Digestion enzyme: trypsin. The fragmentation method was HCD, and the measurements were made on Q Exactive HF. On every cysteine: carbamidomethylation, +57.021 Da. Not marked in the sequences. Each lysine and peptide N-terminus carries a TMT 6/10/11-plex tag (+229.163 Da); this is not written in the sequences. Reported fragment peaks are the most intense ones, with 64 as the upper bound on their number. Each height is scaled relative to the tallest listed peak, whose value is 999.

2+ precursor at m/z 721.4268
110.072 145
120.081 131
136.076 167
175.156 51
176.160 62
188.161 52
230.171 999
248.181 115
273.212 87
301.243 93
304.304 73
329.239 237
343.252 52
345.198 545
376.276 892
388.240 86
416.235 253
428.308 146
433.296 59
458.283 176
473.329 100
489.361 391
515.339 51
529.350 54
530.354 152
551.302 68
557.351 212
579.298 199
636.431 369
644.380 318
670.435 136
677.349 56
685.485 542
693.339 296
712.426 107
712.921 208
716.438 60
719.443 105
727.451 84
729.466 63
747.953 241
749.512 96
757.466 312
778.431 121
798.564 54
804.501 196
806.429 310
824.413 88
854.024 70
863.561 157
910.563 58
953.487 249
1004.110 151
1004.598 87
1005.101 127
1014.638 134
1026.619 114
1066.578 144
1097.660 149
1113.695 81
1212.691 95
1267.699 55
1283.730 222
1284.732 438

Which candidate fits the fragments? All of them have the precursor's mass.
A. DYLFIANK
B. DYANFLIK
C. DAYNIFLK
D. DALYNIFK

C
A count of matched b and y ions gives 4 for A, 10 for B, 14 for C and 8 for D.

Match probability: 0.99
Peak labels: 120.081: imm F; 136.076: imm Y; 230.171: intact tag; 345.198: b1; 376.276: y1; 388.240: a2; 416.235: b2; 489.361: y2; 551.302: a3; 579.298: b3; 636.431: y3; 693.339: b4; 712.426: precursor-H2O(2+); 712.921: precursor-NH3(2+); 749.512: y4; 778.431: a5; 806.429: b5; 863.561: y5; 953.487: b6; 1026.619: y6; 1066.578: b7; 1097.660: y7